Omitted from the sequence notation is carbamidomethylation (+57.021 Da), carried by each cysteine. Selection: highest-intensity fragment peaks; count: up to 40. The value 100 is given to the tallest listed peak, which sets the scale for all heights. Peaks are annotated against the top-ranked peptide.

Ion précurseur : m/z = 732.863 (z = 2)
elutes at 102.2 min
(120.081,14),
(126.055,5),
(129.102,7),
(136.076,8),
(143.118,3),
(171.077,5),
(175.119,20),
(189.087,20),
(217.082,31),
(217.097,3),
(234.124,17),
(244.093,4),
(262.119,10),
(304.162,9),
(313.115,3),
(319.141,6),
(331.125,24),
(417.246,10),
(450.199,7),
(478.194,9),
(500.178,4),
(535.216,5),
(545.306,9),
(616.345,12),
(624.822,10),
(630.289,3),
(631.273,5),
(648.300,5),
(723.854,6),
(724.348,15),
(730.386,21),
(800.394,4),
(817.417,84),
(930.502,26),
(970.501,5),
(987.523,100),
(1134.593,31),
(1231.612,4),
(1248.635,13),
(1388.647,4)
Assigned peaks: 175.119 [y1], 304.162 [y2], 417.246 [y3], 545.306 [y4], 616.345 [y5], 730.386 [y6], 817.417 [y7], 930.502 [y8], 987.523 [y9], 1134.593 [y10], 1248.635 [y11], 624.822 [y11++], 217.082 [b2], 331.125 [b3], 478.194 [b4], 535.216 [b5], 648.300 [b6], 800.394 [y7-NH3], 970.501 [y9-NH3], 1231.612 [y11-NH3], 313.115 [b3-H2O], 630.289 [b6-H2O], 631.273 [b6-NH3], 189.087 [a2], 450.199 [a4], 723.854 [parent-H2O++], 724.348 [parent-NH3++], 234.124 [int(NF-CO)], 244.093 [int(EN)], 262.119 [int(NF)], 319.141 [int(NFG)], 120.081 [imm(F)]
Proposed peptide: SENFGLSNAQLER
Confidence in the match: confident, 99%
Chemical formula: C61H97N19O23
Calculated monoisotopic mass: 1463.7005 Da
Backbone bonds with an ion: 11 of 12
Protein: Troponin T (692913, A0A8R2C620)
Location: 155-167
Protein's organism: Bombyx mori
Order not shown by the fragments: S1-E2

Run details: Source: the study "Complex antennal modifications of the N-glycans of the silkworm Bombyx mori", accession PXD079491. Origin (species): Bombyx mori. Recorded for this sample: extract: HILIC glycopeptide enrichment, trypsin in-solution digest. The sample was digested using trypsin. Acquisition details: instrument Q Exactive HF, fragmentation HCD.